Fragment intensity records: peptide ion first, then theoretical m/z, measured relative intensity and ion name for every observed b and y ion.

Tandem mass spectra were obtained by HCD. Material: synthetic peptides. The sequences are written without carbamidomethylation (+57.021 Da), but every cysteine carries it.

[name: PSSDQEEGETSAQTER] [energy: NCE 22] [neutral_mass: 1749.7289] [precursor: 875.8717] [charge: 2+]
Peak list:
    978.4487 9999 = y9
    387.1510 6659 = b4
    773.2948 6601 = b7
    1107.4912 6537 = y10
    792.3846 5893 = y7
    644.2522 5634 = b6
    405.2092 4936 = y3
    1364.5924 3996 = y12
    691.3369 3742 = y6
    175.1190 3730 = y1
    1236.5338 3667 = y11
    959.3589 3564 = b9
    515.2096 3484 = b5
    783.8293 3405 = y14(2+)
    533.2678 2922 = y4
    827.3453 2673 = y15(2+)
    604.3049 2561 = y5
    1346.5343 2064 = b13
    1566.6514 1974 = y14
    921.4272 1579 = y8
    185.0921 1549 = b2
    1218.4757 1481 = b12
    1060.4065 1337 = b10
END

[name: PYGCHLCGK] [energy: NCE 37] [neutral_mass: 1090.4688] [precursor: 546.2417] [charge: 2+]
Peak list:
    147.1128 9999 = y1
    994.4233 7919 = y8
    831.3600 6991 = y7
    364.1649 6879 = y3
    204.1343 3955 = y2
    261.1234 2342 = b2
    477.2490 2247 = y4
    614.3079 2101 = y5
    497.7153 1457 = y8(2+)
    416.1837 1247 = y7(2+)
END

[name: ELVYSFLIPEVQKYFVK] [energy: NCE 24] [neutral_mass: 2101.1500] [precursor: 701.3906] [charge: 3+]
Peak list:
    799.4531 9999 = y13(2+)
    880.9847 9564 = y14(2+)
    755.9371 5122 = y12(2+)
    930.5189 5053 = y15(2+)
    243.1339 4638 = b2
    569.3188 4514 = y9(2+)
    682.4028 3620 = y11(2+)
    625.8608 2334 = y10(2+)
    342.2024 2199 = b3
    1137.6302 1950 = y9
    197.1284 860 = y3(2+)
    147.1128 587 = y1
    852.4502 346 = b7
    505.2657 299 = b4
    1250.7144 249 = y10
    246.1812 226 = y2
END

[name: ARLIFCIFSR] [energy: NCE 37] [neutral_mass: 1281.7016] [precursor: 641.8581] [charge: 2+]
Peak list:
    175.1190 9999 = y1
    829.4025 7519 = y6
    1055.5707 6083 = y8
    942.4866 5527 = y7
    761.4127 4270 = b6
    682.3341 2846 = y5
    228.1455 2639 = b2
    601.3820 2036 = b5
    874.4968 1914 = b7
    1108.5972 1699 = b9
    262.1510 1459 = y2
END